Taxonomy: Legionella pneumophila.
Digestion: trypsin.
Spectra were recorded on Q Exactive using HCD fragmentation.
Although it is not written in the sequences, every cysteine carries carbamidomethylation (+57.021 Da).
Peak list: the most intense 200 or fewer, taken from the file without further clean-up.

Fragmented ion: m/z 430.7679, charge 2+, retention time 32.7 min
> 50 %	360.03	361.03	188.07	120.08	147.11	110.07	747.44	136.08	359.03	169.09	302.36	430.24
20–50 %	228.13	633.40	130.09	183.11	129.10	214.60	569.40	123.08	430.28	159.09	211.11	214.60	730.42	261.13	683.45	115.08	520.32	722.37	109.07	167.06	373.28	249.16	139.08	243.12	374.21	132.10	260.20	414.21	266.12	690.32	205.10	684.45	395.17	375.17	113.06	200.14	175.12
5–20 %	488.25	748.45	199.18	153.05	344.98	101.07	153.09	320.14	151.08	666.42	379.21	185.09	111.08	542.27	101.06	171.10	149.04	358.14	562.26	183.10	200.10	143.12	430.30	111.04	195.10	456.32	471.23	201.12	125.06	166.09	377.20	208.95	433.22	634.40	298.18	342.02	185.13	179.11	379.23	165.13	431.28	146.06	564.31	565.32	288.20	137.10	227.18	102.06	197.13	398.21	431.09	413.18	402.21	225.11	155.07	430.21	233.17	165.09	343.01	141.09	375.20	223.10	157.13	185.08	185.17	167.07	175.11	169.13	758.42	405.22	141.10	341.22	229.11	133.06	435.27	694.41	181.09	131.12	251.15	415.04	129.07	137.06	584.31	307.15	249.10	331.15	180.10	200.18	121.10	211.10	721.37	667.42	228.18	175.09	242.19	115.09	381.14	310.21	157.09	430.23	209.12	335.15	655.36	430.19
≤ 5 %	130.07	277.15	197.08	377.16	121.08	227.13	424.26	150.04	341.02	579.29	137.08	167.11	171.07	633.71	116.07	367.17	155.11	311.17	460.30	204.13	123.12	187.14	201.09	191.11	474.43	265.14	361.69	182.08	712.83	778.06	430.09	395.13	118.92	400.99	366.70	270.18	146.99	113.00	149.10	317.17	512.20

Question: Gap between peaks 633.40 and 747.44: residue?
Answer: The separation is 114.04, consistent with asparagine (N) at residue mass 114.04.

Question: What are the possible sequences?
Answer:
  LNLM(+15.99)LIK (confidence 99%)

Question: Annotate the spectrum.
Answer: 147.11 y1, 260.20 y2, 373.28 y3, 520.32 y4, 633.40 y5, 747.44 y6, 228.13 b2, 341.22 b3, 488.25 b4, 129.10 y1-18, 130.09 y1-17, 242.19 y2-18, 456.32 y4-64, 569.40 y5-64, 683.45 y6-64, 730.42 y6-17, 211.11 b2-17, 424.26 b4-64, 471.23 b4-17, 584.31 b5-17, 200.14 a2, 634.40 y5 isotope, 684.45 y6-64 isotope, 748.45 y6 isotope

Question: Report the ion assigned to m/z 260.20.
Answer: For m/z 260.20, the assignment is y2: the last 2 residues (IK), charge 1+.